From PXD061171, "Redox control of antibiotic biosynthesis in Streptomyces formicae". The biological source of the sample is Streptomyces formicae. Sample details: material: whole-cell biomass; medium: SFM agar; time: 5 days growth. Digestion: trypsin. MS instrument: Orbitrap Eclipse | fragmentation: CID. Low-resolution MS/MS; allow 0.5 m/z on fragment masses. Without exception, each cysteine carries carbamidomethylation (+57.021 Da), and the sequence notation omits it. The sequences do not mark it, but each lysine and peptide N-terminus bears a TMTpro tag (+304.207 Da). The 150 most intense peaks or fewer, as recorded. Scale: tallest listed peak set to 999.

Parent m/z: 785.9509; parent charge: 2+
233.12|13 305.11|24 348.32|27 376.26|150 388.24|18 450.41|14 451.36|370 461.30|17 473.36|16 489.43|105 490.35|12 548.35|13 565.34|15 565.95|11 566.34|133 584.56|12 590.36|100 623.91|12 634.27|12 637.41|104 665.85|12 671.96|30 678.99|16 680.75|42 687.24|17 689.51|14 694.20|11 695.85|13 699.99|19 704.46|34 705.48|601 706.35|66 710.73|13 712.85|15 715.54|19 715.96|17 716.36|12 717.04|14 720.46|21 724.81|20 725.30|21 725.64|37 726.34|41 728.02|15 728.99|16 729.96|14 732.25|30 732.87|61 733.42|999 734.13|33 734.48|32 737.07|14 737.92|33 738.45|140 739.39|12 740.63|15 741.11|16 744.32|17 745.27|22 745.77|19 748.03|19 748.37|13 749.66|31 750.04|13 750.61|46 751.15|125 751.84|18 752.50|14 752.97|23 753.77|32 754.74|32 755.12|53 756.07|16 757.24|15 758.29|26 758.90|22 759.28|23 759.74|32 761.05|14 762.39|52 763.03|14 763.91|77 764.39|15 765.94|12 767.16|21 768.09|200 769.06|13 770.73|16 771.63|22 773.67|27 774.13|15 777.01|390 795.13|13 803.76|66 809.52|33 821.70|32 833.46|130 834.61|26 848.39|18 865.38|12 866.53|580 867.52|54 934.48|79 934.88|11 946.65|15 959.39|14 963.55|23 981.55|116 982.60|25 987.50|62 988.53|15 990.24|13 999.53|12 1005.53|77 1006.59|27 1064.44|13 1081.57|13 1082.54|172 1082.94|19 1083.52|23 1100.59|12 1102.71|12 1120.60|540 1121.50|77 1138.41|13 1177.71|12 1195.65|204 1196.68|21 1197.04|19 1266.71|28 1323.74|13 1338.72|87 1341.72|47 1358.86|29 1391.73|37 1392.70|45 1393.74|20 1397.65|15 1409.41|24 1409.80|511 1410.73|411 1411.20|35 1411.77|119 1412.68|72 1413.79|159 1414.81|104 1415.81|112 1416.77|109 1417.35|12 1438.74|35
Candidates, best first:
* ALTDGATADK (0.99)
Modifications: only the fixed ones
Chemical formula: C55[13C]14H117N13[15N]4O23
Calculated monoisotopic mass: 1569.8859 Da
Precursor error: +0.8 ppm
Matched intensity: 46%
Bond coverage: 9 of 9
Organism: Streptomyces formicae
Measured neutral mass: 1569.887 Da
Stretches of unproven order: none
Identified fragments: 451.36 = y1; 566.34 = y2; 637.41 = y3; 738.45 = y4; 809.52 = y5; 866.53 = y6; 981.55 = y7; 1082.54 = y8; 1195.65 = y9; 376.26 = b1; 489.43 = b2; 590.36 = b3; 705.48 = b4; 762.39 = b5; 833.46 = b6; 934.48 = b7; 1005.53 = b8; 1120.60 = b9; 720.46 = y4-H2O; 963.55 = y7-H2O; 987.50 = b8-H2O; 348.32 = a1; 777.01 = precursor-H2O 2+; 490.35 = b2 isotope; 706.35 = b4 isotope; 739.39 = y4 isotope; 834.61 = b6 isotope; 867.52 = y6 isotope; 982.60 = y7 isotope; 988.53 = b8-H2O isotope; 1006.59 = b8 isotope; 1121.50 = b9 isotope; 1196.68 = y9 isotope